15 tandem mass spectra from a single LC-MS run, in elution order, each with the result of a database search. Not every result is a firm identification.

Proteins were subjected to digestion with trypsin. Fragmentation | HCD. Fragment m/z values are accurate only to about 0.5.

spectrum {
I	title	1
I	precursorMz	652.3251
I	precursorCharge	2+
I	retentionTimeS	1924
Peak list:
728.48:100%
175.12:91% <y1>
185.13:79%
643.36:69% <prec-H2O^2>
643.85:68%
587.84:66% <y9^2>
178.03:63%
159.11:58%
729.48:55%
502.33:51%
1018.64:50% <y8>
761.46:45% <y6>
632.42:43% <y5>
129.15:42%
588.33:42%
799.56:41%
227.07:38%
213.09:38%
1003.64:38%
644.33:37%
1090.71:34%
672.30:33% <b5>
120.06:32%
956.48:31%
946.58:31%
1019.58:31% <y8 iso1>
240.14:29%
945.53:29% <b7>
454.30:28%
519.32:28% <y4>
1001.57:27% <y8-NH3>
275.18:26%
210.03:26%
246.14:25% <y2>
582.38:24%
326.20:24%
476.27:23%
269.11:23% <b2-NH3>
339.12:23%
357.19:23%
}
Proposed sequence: Q(deam)RQEELC(cam)LAR
Conf.: 90%
Lower-ranked matches: QRQ(deam)EELC(cam)LAR (prob. 5%)
The peaks do not settle the modification site.
Intensity explained: 34%

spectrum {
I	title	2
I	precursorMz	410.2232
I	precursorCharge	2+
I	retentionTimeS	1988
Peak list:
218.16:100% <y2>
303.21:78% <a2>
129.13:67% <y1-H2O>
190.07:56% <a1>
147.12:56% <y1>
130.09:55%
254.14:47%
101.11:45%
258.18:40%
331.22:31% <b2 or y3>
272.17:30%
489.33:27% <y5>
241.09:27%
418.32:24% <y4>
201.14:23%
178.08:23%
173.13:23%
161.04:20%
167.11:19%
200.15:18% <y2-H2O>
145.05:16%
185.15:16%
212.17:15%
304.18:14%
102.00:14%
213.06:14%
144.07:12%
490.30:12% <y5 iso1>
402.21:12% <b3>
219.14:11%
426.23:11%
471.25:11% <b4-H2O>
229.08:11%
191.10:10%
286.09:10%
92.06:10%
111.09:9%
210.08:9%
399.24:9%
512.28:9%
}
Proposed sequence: (cam)-C(cam)LASIAK
Conf.: 40%

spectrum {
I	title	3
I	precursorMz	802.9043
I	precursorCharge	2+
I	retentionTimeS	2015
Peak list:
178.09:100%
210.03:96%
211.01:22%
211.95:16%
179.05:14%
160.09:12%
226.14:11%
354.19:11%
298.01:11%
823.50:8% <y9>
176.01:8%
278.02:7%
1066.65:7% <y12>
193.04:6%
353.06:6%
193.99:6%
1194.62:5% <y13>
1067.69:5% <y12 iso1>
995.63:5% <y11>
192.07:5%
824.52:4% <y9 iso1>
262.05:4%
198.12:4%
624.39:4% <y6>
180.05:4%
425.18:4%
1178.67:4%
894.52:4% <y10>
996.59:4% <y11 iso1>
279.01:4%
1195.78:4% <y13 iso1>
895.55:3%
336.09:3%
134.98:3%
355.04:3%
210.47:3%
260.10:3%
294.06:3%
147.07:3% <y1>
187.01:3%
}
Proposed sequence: GQPQQATAGAASGGYIK
Conf.: 90%
Intensity explained: 12%
Specificity: one end was not made by the enzyme

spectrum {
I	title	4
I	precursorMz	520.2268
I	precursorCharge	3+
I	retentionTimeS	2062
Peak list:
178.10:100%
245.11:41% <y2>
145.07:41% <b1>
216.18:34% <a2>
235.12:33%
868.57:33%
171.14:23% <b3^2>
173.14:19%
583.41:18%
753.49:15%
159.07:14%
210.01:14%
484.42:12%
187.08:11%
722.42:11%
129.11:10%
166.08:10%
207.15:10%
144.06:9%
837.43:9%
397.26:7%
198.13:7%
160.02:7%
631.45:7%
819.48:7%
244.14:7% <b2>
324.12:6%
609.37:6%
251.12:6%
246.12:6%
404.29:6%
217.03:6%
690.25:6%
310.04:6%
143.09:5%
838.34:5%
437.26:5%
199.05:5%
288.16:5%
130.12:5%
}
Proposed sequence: (cam)-SVPHFSDEDKDPE
Conf.: 25%
Lower-ranked matches: SVPH(cam)FSDEDKDPE (prob. 5%)
The peaks do not settle the modification site.

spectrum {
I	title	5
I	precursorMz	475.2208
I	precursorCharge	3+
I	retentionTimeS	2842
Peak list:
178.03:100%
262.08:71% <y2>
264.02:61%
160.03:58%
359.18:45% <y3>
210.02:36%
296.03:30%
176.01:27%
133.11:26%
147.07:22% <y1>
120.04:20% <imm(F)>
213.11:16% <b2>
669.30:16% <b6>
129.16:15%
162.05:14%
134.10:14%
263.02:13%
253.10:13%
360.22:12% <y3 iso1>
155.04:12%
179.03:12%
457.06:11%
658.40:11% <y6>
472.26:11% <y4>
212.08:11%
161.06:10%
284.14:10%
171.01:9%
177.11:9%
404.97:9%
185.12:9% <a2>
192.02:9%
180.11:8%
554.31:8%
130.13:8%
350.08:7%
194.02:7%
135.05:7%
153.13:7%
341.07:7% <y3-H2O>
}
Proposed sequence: DPN(deam)HFGPADLPDK
Conf.: 90%
Intensity explained: 30%

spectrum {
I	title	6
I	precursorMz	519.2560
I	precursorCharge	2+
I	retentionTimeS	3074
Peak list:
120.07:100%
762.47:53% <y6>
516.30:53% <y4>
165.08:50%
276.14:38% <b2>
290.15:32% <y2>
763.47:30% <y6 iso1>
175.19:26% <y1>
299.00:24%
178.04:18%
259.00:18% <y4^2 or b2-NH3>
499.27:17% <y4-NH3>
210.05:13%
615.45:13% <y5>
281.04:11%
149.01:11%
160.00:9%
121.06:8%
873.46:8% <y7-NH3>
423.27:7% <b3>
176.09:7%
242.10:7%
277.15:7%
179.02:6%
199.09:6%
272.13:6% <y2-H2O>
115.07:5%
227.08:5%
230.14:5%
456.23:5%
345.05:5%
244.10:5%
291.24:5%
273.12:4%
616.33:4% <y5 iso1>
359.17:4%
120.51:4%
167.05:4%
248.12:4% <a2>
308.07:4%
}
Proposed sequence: FQFVPEN(deam)R
Conf.: 99%
Intensity explained: 48%

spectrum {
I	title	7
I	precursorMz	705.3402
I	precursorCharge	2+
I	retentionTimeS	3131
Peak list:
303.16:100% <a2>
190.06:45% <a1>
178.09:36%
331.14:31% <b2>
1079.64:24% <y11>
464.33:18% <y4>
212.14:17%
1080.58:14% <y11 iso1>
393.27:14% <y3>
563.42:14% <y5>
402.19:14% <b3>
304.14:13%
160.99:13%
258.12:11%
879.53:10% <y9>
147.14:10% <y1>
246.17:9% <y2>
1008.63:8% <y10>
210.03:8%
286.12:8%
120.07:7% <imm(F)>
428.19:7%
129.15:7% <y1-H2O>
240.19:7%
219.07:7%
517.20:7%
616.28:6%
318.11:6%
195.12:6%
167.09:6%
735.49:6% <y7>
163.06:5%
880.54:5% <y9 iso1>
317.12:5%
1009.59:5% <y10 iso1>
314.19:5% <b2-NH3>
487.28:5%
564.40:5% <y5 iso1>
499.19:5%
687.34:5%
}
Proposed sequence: (cam)-C(cam)LAEGSGDVAFVK
Conf.: 45%

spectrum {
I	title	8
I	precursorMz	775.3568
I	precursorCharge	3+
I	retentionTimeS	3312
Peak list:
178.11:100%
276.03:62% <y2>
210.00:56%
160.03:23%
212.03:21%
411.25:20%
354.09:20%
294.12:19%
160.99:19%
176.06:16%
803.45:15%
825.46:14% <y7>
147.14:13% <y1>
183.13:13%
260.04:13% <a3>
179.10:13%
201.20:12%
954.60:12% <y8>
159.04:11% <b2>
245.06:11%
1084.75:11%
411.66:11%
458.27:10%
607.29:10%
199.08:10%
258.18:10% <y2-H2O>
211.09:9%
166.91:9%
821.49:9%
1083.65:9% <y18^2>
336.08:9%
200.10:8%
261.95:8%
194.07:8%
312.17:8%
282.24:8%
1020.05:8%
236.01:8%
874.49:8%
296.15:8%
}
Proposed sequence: ASEPQDEHVDYVESYSVIEK
Conf.: 80%

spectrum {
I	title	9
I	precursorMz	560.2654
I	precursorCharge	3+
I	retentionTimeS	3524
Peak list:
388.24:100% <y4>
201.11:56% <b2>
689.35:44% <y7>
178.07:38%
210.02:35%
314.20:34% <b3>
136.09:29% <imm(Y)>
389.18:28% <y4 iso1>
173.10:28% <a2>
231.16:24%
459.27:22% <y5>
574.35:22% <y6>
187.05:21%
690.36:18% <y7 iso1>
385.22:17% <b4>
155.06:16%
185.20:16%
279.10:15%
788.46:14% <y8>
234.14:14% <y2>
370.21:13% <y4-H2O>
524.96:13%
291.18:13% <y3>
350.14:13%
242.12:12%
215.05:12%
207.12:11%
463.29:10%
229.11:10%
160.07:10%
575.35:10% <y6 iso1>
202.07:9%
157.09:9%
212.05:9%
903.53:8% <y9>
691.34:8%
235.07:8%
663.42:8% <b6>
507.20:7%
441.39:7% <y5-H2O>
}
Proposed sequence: AELAYDLDVDDAPGSK
Conf.: 99%
Intensity explained: 61%
Specificity: one end was not made by the enzyme

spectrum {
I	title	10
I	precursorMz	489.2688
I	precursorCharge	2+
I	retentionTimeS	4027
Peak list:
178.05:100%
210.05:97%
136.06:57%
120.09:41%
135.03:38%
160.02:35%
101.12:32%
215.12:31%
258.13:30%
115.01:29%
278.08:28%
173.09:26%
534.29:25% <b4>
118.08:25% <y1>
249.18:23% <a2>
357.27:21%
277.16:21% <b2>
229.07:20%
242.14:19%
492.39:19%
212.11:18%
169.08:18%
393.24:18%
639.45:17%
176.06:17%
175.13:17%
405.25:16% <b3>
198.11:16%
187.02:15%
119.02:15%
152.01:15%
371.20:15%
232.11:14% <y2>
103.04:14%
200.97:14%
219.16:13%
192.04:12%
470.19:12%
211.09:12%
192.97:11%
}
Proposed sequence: YLQEVINV
Conf.: 98%
Intensity explained: 12%
Specificity: one end was not made by the enzyme

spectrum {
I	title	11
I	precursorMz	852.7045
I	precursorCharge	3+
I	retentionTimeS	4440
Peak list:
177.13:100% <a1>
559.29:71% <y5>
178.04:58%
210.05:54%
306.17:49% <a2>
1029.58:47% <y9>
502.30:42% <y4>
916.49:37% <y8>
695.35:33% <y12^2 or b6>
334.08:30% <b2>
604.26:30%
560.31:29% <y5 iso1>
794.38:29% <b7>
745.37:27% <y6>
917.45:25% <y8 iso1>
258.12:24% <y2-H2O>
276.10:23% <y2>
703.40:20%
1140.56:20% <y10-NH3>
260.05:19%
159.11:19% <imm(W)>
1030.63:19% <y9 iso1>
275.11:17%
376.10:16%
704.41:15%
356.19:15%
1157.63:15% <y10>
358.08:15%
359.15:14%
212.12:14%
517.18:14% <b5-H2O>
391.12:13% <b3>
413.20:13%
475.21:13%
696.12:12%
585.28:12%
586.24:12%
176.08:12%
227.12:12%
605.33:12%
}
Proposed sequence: (cam)-FEGSGC(cam)VVC(cam)NTMQLGNWGPEEK
Conf.: 70%

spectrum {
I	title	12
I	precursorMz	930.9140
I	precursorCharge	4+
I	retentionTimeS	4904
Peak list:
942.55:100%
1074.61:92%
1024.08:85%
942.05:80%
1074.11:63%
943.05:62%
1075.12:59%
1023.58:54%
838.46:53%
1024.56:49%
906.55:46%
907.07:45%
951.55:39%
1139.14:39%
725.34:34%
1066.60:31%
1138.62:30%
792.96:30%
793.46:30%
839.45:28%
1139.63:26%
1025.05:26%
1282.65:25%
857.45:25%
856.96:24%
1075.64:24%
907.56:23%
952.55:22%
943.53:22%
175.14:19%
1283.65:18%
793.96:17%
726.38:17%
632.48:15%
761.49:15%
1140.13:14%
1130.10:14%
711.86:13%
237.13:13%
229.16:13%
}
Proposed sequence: no peptide assigned

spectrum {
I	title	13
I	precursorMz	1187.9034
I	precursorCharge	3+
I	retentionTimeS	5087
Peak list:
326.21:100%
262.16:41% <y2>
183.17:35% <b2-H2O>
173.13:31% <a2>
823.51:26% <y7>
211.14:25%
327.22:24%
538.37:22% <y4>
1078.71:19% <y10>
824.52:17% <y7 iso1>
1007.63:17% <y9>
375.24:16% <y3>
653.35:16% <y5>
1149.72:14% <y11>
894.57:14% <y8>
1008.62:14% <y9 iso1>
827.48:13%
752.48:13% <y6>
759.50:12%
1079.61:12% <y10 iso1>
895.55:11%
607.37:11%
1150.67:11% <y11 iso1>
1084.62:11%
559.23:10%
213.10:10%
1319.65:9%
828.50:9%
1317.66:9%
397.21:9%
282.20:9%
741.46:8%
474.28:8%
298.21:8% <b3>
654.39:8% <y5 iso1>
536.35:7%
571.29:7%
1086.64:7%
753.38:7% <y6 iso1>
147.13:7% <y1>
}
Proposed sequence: SIPLDPIAGYKEPAC(cam)DDPDTEQAALAAVDYIN(deam)K
Conf.: 90%
Intensity explained: 53%

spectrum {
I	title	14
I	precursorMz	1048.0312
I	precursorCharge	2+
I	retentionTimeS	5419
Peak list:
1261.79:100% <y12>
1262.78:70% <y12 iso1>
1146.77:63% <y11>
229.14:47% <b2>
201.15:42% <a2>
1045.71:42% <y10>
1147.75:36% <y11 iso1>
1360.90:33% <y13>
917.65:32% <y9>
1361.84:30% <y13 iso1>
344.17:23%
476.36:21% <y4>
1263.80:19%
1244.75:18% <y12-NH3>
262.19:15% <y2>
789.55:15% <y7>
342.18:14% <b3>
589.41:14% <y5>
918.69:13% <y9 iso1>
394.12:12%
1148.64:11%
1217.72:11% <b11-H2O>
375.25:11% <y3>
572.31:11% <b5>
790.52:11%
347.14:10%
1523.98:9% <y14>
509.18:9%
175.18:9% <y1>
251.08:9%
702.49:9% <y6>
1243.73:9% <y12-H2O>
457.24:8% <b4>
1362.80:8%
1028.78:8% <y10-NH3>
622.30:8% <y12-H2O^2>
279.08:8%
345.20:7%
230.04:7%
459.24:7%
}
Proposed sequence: DLLDDYVN(deam)TQGASLLTLSR
Conf.: 90%
Intensity explained: 83%

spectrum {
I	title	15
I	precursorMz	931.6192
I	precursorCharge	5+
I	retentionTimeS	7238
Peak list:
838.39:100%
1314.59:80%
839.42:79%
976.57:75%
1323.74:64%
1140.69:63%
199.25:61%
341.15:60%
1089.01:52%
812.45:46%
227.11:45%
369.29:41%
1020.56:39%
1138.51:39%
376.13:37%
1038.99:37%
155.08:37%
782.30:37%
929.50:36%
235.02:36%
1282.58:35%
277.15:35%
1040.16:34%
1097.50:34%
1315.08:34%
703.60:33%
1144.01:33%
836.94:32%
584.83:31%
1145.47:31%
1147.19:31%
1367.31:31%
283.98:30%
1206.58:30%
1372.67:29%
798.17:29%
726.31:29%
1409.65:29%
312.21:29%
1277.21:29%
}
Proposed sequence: unassigned